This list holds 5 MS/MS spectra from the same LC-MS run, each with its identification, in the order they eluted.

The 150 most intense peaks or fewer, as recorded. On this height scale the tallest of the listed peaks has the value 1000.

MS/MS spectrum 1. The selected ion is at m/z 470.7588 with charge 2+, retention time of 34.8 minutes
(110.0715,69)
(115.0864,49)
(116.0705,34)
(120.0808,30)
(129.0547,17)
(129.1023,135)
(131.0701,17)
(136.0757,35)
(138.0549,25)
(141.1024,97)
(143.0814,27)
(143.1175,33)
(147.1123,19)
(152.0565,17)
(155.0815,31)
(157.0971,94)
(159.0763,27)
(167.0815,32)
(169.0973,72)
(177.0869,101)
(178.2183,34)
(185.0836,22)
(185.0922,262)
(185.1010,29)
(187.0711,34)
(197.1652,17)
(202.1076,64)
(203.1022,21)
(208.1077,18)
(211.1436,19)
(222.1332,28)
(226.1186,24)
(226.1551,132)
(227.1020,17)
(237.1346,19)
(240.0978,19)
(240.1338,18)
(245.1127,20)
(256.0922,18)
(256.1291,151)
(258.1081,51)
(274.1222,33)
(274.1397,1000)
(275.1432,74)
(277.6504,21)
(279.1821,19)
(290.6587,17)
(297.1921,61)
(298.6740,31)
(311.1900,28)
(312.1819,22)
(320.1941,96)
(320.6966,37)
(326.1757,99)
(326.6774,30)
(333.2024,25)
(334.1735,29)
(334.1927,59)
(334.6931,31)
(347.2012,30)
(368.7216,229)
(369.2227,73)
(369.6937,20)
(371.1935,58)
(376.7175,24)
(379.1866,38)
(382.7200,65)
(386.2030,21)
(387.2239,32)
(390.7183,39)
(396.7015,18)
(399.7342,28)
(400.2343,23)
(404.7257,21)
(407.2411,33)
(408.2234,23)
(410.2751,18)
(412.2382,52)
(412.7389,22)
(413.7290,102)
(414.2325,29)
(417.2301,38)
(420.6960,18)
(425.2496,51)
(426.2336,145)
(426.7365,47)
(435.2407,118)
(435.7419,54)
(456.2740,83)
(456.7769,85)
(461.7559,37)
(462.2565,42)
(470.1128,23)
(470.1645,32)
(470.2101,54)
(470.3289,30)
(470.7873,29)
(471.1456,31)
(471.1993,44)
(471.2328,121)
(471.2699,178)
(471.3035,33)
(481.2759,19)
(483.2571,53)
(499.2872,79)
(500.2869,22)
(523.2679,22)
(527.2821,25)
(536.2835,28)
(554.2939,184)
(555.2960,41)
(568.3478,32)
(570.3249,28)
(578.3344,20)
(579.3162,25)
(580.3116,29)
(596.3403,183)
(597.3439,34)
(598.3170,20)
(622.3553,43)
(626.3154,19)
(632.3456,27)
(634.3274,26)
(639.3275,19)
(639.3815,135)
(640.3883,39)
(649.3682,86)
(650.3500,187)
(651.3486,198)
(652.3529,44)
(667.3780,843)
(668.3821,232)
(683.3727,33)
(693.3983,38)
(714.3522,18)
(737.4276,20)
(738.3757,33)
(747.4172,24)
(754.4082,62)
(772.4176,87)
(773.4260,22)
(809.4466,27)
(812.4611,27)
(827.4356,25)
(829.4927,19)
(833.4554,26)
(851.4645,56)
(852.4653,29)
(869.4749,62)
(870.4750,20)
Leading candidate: APKQELPSA (confidence 0.99)
Peak assignments:
y3 274.1397
b6 667.3780
internal PS 185.0922
b6 M+1 668.3821
b6-NH3 650.3500
b5 554.2939
internal PKQEL 596.3403
y3-H2O 256.1291
b8^2+ 426.2336
a6 639.3815
internal PK 226.1551
y8^2+ 435.2407
y2 177.0869
a2 141.1024
internal PS-CO 157.0971
y7 772.4176
b6-H2O 649.3682
internal KQEL 499.2872
y3 M+1 275.1432
b2 169.0973
b7^2+ 382.7200
y7-H2O 754.4082
y8 869.4749
b3 297.1921
b6^2+ 334.1927
internal QEL 371.1935
b8 851.4645
y8^2+ M+1 435.7419
internal PKQE 483.2571
internal QE 258.1081
b4 425.2496
b8^2+ M+1 426.7365
precursor-H2O^2+ M+1 462.2565
b5 M+1 555.2960
a6 M+1 640.3883
internal PKQELP 693.3983
b8-H2O^2+ 417.2301
precursor-H2O^2+ 461.7559
internal PKQEL M+1 597.3439
b4-H2O 407.2411
internal PS-H2O 167.0815
y4 387.2239
b6^2+ M+1 334.6931
b8 M+1 852.4653
b5-H2O 536.2835
y2-H2O 159.0763
b8-H2O 833.4554
b4-NH3 408.2234
internal KQEL M+1 500.2869
y7 M+1 773.4260
b5^2+ 277.6504
internal KQE 386.2030
y8 M+1 870.4750
b3-H2O 279.1821
y6-H2O 626.3154
internal LP 211.1436
internal QE-H2O 240.0978

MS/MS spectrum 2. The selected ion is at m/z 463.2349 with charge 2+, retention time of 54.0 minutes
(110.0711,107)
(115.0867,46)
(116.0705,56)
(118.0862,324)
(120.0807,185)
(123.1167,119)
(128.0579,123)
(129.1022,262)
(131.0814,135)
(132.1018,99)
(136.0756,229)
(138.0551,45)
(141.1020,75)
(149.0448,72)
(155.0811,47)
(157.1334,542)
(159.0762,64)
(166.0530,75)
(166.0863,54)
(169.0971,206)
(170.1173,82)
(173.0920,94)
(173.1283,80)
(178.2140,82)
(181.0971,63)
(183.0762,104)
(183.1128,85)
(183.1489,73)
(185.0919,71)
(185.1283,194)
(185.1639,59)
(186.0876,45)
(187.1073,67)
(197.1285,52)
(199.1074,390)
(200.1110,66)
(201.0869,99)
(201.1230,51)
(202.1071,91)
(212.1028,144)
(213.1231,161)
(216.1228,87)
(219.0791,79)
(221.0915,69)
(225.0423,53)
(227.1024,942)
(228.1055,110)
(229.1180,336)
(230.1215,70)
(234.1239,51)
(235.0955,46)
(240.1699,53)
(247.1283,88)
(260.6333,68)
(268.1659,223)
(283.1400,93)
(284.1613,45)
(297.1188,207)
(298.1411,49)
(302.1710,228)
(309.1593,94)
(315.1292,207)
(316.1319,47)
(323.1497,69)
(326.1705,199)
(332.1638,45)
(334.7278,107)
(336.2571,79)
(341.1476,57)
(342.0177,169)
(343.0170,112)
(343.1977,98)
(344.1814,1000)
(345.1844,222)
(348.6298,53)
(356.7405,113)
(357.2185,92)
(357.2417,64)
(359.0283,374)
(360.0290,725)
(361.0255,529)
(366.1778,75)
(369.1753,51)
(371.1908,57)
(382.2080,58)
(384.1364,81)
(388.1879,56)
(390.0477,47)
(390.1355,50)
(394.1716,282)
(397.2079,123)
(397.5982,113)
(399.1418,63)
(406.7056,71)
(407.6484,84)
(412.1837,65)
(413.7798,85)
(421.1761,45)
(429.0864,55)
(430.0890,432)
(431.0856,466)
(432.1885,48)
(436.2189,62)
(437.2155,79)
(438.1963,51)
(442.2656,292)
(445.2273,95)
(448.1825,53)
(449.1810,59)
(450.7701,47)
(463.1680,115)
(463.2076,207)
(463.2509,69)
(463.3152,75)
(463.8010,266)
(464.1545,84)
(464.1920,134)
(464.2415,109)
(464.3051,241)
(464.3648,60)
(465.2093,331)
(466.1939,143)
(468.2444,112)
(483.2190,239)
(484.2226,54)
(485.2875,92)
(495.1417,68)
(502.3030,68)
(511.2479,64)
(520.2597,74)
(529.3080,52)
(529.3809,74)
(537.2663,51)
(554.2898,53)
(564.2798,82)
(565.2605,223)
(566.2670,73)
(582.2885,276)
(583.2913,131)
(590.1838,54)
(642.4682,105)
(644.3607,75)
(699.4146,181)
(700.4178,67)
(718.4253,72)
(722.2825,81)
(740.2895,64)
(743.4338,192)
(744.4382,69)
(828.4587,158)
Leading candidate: EANPAVPEV (confidence 0.99)
Peak assignments:
y3 344.1814
y2-H2O 229.1180
b5-H2O 465.2093
y1 118.0862
b4-H2O 394.1716
b6 582.2885
b5 483.2190
internal PAV 268.1659
b6-NH3 565.2605
y3 M+1 345.1844
b3 315.1292
b3-H2O 297.1188
y3-H2O 326.1705
b5-NH3 466.1939
b6 M+1 583.2913
internal AVPE 397.2079
b2-H2O 183.0762
b2 201.0869
a2 173.0920
internal ANP 283.1400
y2 247.1283
b6-H2O 564.2798
b6-NH3 M+1 566.2670
y2-H2O M+1 230.1215
b4 412.1837
internal NPAV 382.2080
b5 M+1 484.2226
a6 554.2898
b3 M+1 316.1319

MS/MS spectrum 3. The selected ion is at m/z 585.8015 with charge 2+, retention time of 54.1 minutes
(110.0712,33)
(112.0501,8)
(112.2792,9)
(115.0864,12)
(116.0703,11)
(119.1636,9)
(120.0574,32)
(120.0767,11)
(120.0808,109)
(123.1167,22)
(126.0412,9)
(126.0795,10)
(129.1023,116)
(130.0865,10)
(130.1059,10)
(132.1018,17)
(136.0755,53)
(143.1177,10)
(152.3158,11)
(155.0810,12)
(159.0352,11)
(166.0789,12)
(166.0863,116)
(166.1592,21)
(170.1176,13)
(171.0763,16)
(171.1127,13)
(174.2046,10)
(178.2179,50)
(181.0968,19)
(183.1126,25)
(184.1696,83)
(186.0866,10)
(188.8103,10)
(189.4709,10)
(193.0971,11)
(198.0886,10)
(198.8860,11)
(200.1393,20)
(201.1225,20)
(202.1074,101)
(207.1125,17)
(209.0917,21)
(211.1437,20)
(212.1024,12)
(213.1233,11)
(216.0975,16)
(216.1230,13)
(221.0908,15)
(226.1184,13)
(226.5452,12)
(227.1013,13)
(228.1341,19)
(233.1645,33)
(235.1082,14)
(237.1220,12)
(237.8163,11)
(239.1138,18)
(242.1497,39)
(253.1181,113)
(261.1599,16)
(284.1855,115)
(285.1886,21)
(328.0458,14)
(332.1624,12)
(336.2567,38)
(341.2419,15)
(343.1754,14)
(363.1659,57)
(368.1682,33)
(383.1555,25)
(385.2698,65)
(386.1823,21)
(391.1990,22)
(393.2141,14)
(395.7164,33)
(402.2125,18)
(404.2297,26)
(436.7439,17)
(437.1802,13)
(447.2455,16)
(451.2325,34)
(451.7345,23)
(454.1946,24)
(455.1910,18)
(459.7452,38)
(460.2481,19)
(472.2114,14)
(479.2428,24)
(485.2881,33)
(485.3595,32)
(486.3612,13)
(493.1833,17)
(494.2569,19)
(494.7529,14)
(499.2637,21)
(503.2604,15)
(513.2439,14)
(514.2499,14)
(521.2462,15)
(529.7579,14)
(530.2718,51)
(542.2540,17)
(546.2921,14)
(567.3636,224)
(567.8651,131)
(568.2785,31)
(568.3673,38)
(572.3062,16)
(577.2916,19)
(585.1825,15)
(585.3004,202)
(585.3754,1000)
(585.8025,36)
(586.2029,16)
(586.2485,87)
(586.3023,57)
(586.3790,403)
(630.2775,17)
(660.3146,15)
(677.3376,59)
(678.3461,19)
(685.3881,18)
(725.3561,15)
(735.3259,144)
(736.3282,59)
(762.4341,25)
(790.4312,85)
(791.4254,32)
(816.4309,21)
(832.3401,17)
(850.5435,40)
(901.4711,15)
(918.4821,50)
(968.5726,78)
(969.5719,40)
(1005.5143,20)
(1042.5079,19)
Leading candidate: KYTHFIQSF (confidence 0.99)
Peak assignments:
y1 166.0863
y2 253.1181
imm(F) 120.0808
b6 790.4312
b5 677.3376
y3-H2O 363.1659
imm(Y) 136.0755
b4 530.2718
b7 918.4821
b7^2+ 459.7452
precursor^2+ 585.8025
b7-NH3^2+ 451.2325
imm(H) 110.0712
b6^2+ 395.7164
a6 762.4341
b7-NH3^2+ M+1 451.7345
internal THF 386.1823
internal THFI 499.2637
b8 1005.5143
b5 M+1 678.3461
b7^2+ M+1 460.2481
precursor-NH3^2+ 577.2916
y4 494.2569
y8 1042.5079
b5-NH3 660.3146
b8^2+ 503.2604
b4-NH3 513.2439
b3 393.2141
y2-H2O 235.1082

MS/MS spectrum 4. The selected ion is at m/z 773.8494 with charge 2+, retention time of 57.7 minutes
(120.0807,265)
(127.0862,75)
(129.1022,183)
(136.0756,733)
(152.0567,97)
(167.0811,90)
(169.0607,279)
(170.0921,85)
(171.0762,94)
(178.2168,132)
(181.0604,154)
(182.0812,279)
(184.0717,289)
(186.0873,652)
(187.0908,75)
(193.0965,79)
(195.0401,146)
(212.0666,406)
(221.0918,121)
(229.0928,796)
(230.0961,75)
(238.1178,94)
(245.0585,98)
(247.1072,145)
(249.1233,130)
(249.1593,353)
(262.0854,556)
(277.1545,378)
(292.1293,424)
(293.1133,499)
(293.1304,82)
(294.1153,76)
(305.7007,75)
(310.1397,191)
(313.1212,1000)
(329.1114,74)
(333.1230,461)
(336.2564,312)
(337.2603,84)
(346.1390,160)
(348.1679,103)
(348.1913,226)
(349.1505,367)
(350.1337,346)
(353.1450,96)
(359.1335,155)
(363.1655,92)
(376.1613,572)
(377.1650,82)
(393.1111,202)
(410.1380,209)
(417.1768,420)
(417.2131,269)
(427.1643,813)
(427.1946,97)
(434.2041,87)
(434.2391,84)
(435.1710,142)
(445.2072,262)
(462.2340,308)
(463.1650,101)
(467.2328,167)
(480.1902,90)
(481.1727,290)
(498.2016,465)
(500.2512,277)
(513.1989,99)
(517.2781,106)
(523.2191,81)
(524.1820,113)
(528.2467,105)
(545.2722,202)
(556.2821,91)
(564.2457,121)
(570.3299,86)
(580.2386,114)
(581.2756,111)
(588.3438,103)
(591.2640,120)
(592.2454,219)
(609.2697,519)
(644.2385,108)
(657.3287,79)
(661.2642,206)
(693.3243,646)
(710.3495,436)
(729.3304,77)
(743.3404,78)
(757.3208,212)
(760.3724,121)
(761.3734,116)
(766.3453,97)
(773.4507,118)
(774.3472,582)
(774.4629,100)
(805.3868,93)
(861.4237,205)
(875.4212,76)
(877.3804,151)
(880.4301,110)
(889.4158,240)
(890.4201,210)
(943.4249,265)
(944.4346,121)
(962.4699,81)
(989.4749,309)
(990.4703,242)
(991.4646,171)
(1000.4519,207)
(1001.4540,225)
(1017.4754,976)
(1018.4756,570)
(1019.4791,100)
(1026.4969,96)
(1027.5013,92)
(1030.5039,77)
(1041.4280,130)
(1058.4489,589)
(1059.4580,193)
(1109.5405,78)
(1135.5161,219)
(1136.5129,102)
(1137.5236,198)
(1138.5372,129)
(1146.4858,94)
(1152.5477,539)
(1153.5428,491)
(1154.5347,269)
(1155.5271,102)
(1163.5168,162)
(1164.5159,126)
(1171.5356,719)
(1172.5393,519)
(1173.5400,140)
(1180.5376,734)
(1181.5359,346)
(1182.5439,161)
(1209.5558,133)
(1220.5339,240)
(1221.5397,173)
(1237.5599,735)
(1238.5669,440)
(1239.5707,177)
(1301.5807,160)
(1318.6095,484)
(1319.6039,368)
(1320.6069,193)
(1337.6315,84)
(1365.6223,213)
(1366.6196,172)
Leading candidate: NNFLDREQYGQY (confidence 0.99)
Peak assignments:
b8 1017.4754
b2 229.0928
b10 1237.5599
b9 1180.5376
imm(Y) 136.0756
y9 1171.5356
y8 1058.4489
b3 376.1613
b8 M+1 1018.4756
a9 1152.5477
y9 M+1 1172.5393
y2-NH3 293.1133
a9 M+1 1153.5428
y10 1318.6095
b10 M+1 1238.5669
y2-H2O 292.1293
b2-NH3 212.0666
y10 M+1 1319.6039
y3-H2O 349.1505
y3-NH3 350.1337
b9 M+1 1181.5359
a8 989.4749
y1 182.0812
imm(F) 120.0807
y7 943.4249
b7^2+ 445.2072
a8 M+1 990.4703
b7 889.4158
b10-NH3 1220.5339
b8-NH3 M+1 1001.4540
b11 1365.6223
b7 M+1 890.4201
b8-NH3 1000.4519
a7 861.4237
y8 M+1 1059.4580
y10 M+2 1320.6069
y2 310.1397
b10 M+2 1239.5707
b10-NH3 M+1 1221.5397
b11 M+1 1366.6196
b9-NH3 1163.5168
b9 M+2 1182.5439
y10-NH3 1301.5807
b3-NH3 359.1335
y9 M+2 1173.5400
y8-NH3 1041.4280
b9-NH3 M+1 1164.5159
b6 760.3724
y7 M+1 944.4346
b6 M+1 761.3734
a3 348.1679
b8 M+2 1019.4791
y4-NH3 513.1989
a11 1337.6315
y2-H2O M+1 293.1304
b3 M+1 377.1650
b6-NH3 743.3404
y2-NH3 M+1 294.1153
b2 M+1 230.0961

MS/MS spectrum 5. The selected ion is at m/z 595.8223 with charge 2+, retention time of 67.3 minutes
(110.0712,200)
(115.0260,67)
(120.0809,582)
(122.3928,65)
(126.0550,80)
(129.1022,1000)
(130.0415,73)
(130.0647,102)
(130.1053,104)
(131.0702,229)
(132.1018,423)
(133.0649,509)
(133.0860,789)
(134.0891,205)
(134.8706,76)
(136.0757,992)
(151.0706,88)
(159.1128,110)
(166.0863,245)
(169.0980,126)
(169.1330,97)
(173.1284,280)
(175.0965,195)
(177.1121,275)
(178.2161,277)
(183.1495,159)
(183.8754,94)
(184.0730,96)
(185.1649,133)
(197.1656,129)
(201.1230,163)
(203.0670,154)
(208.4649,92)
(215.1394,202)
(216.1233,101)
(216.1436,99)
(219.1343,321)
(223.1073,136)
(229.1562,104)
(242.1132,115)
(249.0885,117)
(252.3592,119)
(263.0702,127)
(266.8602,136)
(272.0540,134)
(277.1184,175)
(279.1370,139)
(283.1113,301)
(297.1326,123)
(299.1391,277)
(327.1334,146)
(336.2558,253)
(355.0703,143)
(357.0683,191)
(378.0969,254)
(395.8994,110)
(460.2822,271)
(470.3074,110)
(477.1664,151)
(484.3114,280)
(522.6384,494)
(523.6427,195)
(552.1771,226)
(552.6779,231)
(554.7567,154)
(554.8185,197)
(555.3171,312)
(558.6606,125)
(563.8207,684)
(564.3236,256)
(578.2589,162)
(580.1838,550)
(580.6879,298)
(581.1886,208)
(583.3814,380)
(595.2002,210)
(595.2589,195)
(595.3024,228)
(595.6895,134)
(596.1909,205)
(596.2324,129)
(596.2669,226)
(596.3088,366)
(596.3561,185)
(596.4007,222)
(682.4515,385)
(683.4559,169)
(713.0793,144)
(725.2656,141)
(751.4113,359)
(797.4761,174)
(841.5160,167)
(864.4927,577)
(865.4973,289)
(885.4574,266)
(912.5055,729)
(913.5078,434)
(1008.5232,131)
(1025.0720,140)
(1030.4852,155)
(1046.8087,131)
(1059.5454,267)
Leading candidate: KLLEVVDDM[Oxidation]L (confidence 0.90)
Peak assignments:
b8 912.5055
precursor-CH4SO^2+ 563.8207
b8 M+1 913.5078
y1 132.1018
b6 682.4515
b5 583.3814
b4 484.3114
b9 1059.5454
y8-CH4SO 885.4574
precursor-CH4SO^2+ M+1 564.3236
y2-CH4SO 215.1394
b7 797.4761
b6 M+1 683.4559
y2 279.1370

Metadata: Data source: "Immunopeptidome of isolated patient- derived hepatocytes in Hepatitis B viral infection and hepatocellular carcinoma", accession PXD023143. Species sampled: Homo sapiens. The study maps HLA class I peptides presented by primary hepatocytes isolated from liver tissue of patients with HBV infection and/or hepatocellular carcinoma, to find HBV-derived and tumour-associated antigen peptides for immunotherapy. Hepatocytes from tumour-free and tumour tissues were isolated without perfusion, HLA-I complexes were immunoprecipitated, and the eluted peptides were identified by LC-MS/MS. Sample conditions: extract: HLA-I bound peptides (immunoprecipitation). Protease: none. Fragmentation was carried out by HCD, with Orbitrap Fusion Lumos as the instrument.